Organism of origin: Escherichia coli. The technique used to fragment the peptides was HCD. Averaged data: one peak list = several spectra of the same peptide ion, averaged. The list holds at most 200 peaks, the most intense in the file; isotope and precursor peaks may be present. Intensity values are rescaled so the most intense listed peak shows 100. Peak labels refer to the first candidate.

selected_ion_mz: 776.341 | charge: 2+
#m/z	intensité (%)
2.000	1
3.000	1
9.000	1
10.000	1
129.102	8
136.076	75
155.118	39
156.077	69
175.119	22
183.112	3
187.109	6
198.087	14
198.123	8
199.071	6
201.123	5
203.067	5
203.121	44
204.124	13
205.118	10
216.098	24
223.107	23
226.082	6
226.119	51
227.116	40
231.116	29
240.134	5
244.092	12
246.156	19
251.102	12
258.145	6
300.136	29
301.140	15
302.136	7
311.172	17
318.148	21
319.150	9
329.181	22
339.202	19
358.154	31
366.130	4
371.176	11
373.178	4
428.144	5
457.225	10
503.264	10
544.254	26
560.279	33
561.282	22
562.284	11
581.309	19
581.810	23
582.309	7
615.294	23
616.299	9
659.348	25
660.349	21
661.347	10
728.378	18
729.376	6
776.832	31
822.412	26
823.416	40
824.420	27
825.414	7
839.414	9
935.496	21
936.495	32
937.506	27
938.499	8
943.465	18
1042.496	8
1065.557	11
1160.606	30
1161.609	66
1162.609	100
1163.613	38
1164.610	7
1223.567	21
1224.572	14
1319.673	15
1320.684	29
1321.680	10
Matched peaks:
136.076	Imm-Y
156.077	y1
223.107	a2
227.116	y2
240.134	internal-ASV-H2O
251.102	b2
258.145	internal-ASV
300.136	internal-SVM-H2O
311.172	internal-SQL-H2O
318.148	internal-SVM
319.150	internal-SVM iso1
329.181	internal-SQL
358.154	y3
366.130	b3
457.225	y4
544.254	y5
615.294	y6
616.299	y6 iso1
728.378	y7
729.376	y7 iso1
839.414	y8-NH3
943.465	y9
Suggested sequence: YSDNESQLASVMAH (99%)
Modifications: none
Share of listed intensity explained: 30%
Residues the ladder does not order: Y1-S2, N4-E5, S6-Q7